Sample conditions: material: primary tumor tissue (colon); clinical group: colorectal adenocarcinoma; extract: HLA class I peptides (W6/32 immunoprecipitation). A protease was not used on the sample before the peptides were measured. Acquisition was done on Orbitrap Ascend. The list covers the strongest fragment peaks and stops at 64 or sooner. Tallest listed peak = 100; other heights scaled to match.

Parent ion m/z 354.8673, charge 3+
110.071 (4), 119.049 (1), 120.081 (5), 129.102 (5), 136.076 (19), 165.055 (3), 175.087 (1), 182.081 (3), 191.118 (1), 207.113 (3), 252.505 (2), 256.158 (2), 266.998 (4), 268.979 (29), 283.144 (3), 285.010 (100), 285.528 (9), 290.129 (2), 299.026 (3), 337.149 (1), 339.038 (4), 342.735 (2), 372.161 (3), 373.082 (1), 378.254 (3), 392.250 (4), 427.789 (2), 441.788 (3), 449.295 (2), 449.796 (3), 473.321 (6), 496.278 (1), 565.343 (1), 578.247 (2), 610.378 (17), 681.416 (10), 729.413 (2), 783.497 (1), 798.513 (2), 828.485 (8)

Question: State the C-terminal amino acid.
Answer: Valine [V].

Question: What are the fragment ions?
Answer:
y4 473.321
y5 +H 610.378
y6 +A 681.416
y7 +F 828.485
y8++ +Y 496.278
a2 207.113
imm H 110.071
imm F 120.081
imm Y 136.076

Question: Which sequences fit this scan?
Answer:
  AYFAHARKV, probability 99%